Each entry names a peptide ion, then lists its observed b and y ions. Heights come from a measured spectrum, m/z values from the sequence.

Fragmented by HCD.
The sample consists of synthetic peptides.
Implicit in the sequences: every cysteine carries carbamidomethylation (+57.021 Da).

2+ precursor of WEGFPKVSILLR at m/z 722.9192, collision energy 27
1270.719 3 b11
1258.752 2 y11
1157.635 2 b10
1129.709 22 y10
1072.688 3 y9
1044.551 1 b9
925.619 100 y8
844.435 4 b7
828.567 5 y7
745.367 1 b6
629.880 17 y11²⁺
601.403 11 y5
565.358 50 y10²⁺
536.847 7 y9²⁺
520.219 14 b4
514.371 1 y4
463.313 19 y8²⁺
401.287 2 y3
373.151 23 b3
316.129 20 b2
288.203 1 y2
175.119 6 y1

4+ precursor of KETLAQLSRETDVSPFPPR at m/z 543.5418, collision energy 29
779.907 29 b14²⁺
750.894 3 y13²⁺
736.391 29 b13²⁺
700.378 7 y6
686.857 66 b12²⁺
681.688 2 y18³⁺
671.372 4 b6
629.344 4 b11²⁺
613.346 51 y5
543.314 100 b5
520.274 8 b14³⁺
516.293 16 y4
508.264 2 y9²⁺
472.277 2 b4
458.240 2 b12³⁺
369.224 51 y3
350.692 8 y6²⁺
307.176 42 y5²⁺
272.172 3 y2
258.650 2 y4²⁺
258.145 2 b2
185.116 2 y3²⁺
175.119 12 y1

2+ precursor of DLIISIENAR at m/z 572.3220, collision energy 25
969.525 1 b9
915.526 15 y8
898.488 1 b8
802.442 91 y7
784.445 1 b7
689.358 100 y6
655.403 1 b6
602.326 18 y5
542.318 4 b5
514.809 1 y9²⁺
489.242 18 y4
458.267 8 y8²⁺
455.286 10 b4
401.725 5 y7²⁺
360.199 5 y3
345.182 1 y6²⁺
342.202 70 b3
301.666 1 y5²⁺
246.156 1 y2
229.118 69 b2
175.119 1 y1

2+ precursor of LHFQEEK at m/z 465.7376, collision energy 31
817.384 13 y6
784.362 5 b6
680.325 70 y5
655.320 9 b5
533.257 9 y4
526.277 5 b4
409.196 100 y6²⁺
405.198 11 y3
398.219 12 b3
276.155 14 y2
251.150 58 b2
147.113 26 y1

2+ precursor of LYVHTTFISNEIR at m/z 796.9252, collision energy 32
1316.696 11 y11
1305.647 3 b11
1217.627 44 y10
1080.568 100 y9
1062.562 10 b9
979.521 64 y8
975.530 3 b8
878.473 32 y7
740.383 6 y12²⁺
731.405 19 y6
715.377 3 b6
658.852 8 y11²⁺
618.321 18 y5
614.330 9 b5
609.317 41 y10²⁺
531.289 5 y4
513.282 12 b4
488.269 2 b8²⁺
417.246 3 y3
376.223 3 b3
288.203 25 y2
277.155 43 b2
175.119 29 y1

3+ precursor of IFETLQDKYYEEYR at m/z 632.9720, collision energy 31
1507.706 1 y11
1406.659 3 y10
1293.575 14 y9
1165.516 23 y8
1050.489 18 y7
922.394 37 y6
892.412 85 y13²⁺
847.420 1 b7
818.878 100 y12²⁺
759.331 30 y5
754.357 50 y11²⁺
703.833 26 y10²⁺
647.291 11 y9²⁺
596.267 17 y4
583.262 5 y8²⁺
525.748 5 y7²⁺
491.250 4 b4
467.225 13 y3
390.202 3 b3
338.182 29 y2
261.160 30 b2
175.119 7 y1

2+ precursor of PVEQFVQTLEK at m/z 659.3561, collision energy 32
1220.652 58 y10
1121.584 88 y9
992.541 33 y8
864.483 59 y7
828.425 10 b7
717.414 41 y6
700.366 15 b6
618.346 37 y5
601.298 27 b5
490.287 33 y4
454.230 25 b4
389.239 30 y3
326.171 52 b3
197.128 100 b2
147.113 61 y1

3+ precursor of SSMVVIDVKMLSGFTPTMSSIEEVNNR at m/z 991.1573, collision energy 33
1376.647 100 y12
1279.595 32 y11
1178.547 55 y10
1090.563 27 b10
1047.506 83 y9
960.474 71 y8
897.462 21 b17²⁺
760.358 83 y6
631.316 49 y5
524.257 26 y9²⁺
504.249 36 b5
502.273 37 y4
405.180 78 b4
403.205 31 y3
306.112 44 b3
175.119 69 y1

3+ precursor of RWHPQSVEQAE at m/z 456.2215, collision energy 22
1020.501 6 b8
891.458 4 b7
792.390 1 b6
705.358 3 b5
610.302 42 b10²⁺
574.783 100 b9²⁺
510.754 56 b8²⁺
480.247 22 b3
446.233 15 b7²⁺
396.699 7 b6²⁺
353.183 4 b5²⁺
343.188 2 b2
219.098 24 y2
148.060 55 y1